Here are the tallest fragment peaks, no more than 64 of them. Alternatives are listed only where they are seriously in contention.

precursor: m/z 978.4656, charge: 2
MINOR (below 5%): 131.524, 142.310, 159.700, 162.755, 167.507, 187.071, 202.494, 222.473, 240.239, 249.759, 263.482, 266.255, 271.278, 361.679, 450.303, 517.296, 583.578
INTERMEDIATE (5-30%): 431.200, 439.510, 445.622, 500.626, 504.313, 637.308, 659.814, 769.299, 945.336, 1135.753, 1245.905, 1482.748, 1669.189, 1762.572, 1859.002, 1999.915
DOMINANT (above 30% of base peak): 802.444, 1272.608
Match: SAGEEPLPEEDPSNPIFK
How sure: 60%
Peak annotations: [(187.071, "internal GE"), (504.313, "y4"), (802.444, "y7"), (1272.608, "y11"), (1482.748, "y13")]

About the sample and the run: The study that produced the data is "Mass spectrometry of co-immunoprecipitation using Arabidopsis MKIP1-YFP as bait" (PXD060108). Organism: Arabidopsis thaliana. Recorded for this sample: strain: Col-0; extract: anti-YFP co-immunoprecipitate. Enzyme: trypsin. Instrument | Q Exactive. Fragments with a clear isotope pattern were recalculated as singly charged ions.